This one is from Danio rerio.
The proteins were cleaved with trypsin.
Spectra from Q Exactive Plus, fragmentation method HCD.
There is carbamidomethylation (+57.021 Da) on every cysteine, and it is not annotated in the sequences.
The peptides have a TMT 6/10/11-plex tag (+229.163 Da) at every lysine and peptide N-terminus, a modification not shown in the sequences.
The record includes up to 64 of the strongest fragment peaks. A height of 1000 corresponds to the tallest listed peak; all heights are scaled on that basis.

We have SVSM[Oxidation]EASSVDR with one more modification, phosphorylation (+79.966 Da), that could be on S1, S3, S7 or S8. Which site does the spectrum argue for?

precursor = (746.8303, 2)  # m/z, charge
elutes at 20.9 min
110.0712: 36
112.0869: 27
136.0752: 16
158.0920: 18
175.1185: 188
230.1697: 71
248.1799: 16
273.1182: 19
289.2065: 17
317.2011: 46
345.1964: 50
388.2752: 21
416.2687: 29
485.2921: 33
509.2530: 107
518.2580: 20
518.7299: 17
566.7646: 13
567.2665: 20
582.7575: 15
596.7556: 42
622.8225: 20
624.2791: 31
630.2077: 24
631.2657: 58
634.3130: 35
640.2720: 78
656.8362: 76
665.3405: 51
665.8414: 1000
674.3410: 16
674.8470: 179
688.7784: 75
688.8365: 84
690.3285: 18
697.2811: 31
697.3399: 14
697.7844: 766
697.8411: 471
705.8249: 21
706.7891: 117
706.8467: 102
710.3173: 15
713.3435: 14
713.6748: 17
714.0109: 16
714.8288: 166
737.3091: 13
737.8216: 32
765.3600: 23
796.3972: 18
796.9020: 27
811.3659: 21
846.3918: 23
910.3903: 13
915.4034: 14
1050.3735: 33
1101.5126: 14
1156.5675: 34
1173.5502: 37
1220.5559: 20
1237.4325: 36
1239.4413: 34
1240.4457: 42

Placement on S3 fits b(1) at 317.2011 and b(2) at 416.2687; placement on S1 does not. The site that agrees with y(6) at 634.3130 and y(8) at 910.3903 is S3 and not S7. A fit to y(6) at 634.3130 and y(8) at 910.3903 is obtained with S3 and not with S8. The modification lies on S3, hence SVS[Phospho]M[Oxidation]EASSVDR.

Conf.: confident, 99%
Fragment assignments: 112.0869 [immonium R-NH3], 158.0920 [y(1)-NH3], 175.1185 [y(1)], 230.1697 [tag ion], 273.1182 [y(2)-NH3], 289.2065 [a(1)], 317.2011 [b(1)], 388.2752 [a(2)], 416.2687 [b(2)], 485.2921 [b(3)-H3PO4], 634.3130 [y(6)], 697.8411 [precursor-H3PO4++], 714.8288 [precursor-CH4SO++], 737.8216 [precursor-H2O++], 846.3918 [y(8)-CH4SO], 910.3903 [y(8)], 1220.5559 [b(10)-H3PO4]